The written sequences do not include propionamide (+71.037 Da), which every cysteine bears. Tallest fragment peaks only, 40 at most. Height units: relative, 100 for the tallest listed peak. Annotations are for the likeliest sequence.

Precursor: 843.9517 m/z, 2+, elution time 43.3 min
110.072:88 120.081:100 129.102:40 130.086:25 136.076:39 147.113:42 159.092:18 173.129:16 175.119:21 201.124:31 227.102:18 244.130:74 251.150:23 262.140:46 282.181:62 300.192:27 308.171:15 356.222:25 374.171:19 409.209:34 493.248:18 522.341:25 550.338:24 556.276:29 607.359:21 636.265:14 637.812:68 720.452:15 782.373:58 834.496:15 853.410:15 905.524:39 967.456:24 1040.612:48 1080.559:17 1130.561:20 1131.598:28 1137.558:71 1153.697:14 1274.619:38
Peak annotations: [(147.113, "y1 +K"), (262.140, "y2 +D"), (409.209, "y3 +F"), (556.276, "y4 +F"), (782.373, "y6 +PE"), (853.410, "y7 +A"), (967.456, "y8 +N"), (1137.558, "y10 +GI"), (1274.619, "y11 +H"), (637.812, "y11++"), (201.124, "b2 +LS"), (300.192, "b3 +V"), (550.338, "b5 +LH"), (607.359, "b6 +G"), (905.524, "b9 +INA"), (129.102, "y1-H2O"), (130.086, "y1-NH3"), (244.130, "y2-H2O"), (282.181, "b3-H2O"), (173.129, "a2"), (522.341, "a5"), (227.102, "int(PE)"), (251.150, "int(LH)"), (308.171, "int(LHG)"), (374.171, "int(PEF)"), (636.265, "int(PEFFD)"), (110.072, "immonium H"), (120.081, "immonium F")]
Leading candidate: LSVLHGINAPEFFDK 0.99
PTMs: none; Elemental formula: C79H119N19O22; Calculated monoisotopic mass: 1685.8777 Da; Bonds covered: 12 of 14; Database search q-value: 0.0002; Neutral mass: 1685.889 Da; Residues whose order the peaks leave open: L1-S2, P10-E11

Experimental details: Cleaved with trypsin. Tandem mass spectra were obtained on Q Exactive.